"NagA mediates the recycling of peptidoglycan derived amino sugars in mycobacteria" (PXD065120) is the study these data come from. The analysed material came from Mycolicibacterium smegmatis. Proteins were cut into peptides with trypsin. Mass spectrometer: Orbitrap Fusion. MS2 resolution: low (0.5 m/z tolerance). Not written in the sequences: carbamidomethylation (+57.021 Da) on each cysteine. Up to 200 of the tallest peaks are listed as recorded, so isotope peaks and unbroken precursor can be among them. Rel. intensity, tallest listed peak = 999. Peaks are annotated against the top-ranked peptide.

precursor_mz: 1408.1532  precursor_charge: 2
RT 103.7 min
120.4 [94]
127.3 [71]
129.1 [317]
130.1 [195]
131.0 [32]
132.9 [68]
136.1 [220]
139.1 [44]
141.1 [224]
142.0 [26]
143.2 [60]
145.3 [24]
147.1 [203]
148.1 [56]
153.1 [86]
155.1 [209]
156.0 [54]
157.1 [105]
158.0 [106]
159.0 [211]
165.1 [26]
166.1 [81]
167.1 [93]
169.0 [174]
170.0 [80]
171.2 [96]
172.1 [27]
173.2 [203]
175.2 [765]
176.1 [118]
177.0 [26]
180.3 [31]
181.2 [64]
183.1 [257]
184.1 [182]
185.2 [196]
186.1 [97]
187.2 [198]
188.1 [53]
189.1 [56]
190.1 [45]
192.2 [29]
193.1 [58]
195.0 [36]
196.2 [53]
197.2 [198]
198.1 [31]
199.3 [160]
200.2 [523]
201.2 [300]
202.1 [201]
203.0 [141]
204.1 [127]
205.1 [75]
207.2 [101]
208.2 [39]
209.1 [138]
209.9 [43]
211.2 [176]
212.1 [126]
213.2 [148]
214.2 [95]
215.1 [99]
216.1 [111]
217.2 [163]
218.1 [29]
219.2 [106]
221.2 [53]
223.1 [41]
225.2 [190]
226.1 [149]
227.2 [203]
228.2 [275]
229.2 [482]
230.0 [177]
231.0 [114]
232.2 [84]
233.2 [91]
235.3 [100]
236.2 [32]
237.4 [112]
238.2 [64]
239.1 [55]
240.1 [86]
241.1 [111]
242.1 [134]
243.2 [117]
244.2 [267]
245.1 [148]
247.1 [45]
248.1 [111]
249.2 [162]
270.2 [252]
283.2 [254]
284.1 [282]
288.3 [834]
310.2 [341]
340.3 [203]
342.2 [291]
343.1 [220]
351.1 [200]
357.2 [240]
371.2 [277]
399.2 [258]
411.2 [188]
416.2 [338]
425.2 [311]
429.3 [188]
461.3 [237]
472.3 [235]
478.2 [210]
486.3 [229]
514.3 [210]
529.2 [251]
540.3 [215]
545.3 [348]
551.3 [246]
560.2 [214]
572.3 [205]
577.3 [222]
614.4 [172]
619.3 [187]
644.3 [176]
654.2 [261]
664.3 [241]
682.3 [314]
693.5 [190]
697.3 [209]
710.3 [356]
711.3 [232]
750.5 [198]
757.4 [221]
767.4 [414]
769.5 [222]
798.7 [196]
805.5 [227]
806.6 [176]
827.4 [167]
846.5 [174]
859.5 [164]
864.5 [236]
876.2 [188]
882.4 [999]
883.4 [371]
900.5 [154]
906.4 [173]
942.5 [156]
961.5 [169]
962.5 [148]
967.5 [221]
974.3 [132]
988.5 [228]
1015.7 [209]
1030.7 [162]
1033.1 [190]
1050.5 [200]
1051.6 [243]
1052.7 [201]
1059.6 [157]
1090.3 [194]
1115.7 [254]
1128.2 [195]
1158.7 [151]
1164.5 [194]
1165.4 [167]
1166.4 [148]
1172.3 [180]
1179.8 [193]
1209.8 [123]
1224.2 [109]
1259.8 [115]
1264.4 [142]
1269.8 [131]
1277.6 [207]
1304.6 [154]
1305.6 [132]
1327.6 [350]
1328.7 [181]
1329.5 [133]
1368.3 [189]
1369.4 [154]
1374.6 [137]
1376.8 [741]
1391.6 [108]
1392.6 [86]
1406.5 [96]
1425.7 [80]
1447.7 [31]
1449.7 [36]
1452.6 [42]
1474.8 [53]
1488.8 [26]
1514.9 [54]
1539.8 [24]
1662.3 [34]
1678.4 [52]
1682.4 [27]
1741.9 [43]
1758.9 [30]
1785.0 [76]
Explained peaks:
175.2: y1
211.2: b2-H2O
229.2: b2
270.2: y2-H2O
288.3: y2
416.2: y3
545.3: y4
682.3: a6
710.3: b6
767.4: b7
805.5: y6
882.4: b8
883.4: b8 M+1
1050.5: b10
1051.6: y8
1052.7: y8 M+1
1164.5: b11
1165.4: b11 M+1
1277.6: b12
1391.6: y11
1392.6: y11 M+1
Peptide: DLNDDHGDPANIFPDQM(+15.99)VFLEQLR
ID confidence: 0.99
Other candidates: nothing close
PTMs: oxidation on M17; Molecular formula: C122H183N33O42S; Intensity explained: 21%; Backbone bonds with an ion: 14 of 23; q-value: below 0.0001; Protein: Putative Rieske 2Fe-2S iron-sulfur protein MSMEG_6410/MSMEI_6242 (MSMEG_6410, A0R635); Position in protein: 236-259; Species: Mycolicibacterium smegmatis; Precursor neutral mass: 2814.292 Da